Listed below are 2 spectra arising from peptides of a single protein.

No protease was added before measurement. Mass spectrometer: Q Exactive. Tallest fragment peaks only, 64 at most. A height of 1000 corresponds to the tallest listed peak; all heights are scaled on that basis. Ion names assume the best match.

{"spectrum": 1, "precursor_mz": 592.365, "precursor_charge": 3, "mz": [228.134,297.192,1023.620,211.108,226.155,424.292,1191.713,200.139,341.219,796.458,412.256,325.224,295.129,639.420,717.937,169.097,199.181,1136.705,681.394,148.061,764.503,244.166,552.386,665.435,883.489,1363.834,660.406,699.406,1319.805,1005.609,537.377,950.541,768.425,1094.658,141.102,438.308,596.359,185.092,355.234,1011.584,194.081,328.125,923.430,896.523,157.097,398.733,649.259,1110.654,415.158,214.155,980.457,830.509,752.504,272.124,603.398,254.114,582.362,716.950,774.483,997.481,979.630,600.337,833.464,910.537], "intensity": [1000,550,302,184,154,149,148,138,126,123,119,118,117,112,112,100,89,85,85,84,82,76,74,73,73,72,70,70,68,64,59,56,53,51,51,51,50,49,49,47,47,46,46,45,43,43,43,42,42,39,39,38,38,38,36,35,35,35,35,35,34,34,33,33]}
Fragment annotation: y2 +KP 244.166, y4 +PA 412.256, y7 +SSL 699.406, y8 +P 796.458, y8++ 398.733, y9 +S 883.489, y10 +K 1011.584, y11 +V 1110.654, y14++ +PKV 717.937, y15++ +I 774.483, b2 +VQ 228.134, b3 +I 341.219, b6 +PKV 665.435, b7 +V 764.503, b9 +KS 979.630, b11++ +PS 582.362, b13 +SL 1363.834, b16++ +PAK 830.509, y2-H2O 226.155, y3-H2O 297.192, y7-H2O 681.394, y12-H2O 1191.713, y12-H2O++ 596.359, y13-H2O 1319.805, y13-H2O++ 660.406, b2-NH3 211.108, a2 200.139, internal-PA-CO 141.102, internal-SP-CO 157.097, internal-PA 169.097, internal-SP 185.092, internal-SPS-H2O 254.114, internal-SPS 272.124, internal-PKV 325.224, internal-PKVV 424.292, internal-IPKV 438.308, internal-PKVVK 552.386, internal-PKVVKS 639.420
ID: VQIPKVVKSPSSLPAKP
Certainty: very high, 99%

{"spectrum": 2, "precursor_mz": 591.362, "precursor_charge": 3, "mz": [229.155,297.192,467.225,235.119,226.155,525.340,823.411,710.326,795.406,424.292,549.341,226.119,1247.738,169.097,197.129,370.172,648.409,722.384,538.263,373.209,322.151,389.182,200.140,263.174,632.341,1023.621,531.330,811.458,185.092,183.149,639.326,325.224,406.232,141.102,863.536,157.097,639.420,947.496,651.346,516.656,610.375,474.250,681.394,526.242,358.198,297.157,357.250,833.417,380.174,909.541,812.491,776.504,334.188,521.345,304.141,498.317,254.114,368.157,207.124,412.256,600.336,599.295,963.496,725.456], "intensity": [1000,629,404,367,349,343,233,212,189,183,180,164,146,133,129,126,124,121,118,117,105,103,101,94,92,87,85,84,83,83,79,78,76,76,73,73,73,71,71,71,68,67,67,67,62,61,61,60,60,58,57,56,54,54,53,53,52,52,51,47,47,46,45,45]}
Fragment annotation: y2 +PL 229.155, y3 +K 357.250, y5 +PA 525.340, y5++ 263.174, y7 +SL 725.456, y8 +S 812.491, y9 +P 909.541, y15+++ 516.656, b5 549.341, b6 +V 648.409, b7 +K 776.504, b8 +S 863.536, b12 1247.738, b5-H2O 531.330, a2 197.129, a5 521.345, internal-PAK 297.192, internal-PKV 325.224, internal-VKSP 412.256, internal-PKVV 424.292, internal-PKVVKS 639.420
ID: [-17.0265]-QIPKVVKSPSSLPAKPL
Certainty: very high, 99%

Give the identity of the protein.
SLAM family member 7 (Slamf7, Q8BHK6, Mus musculus).

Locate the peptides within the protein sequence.
VQIPKVVKSPSSLPAKP (305-321), QIPKVVKSPSSLPAKPL (306-322).

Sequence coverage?
A total of 18 of 333 residues (5%).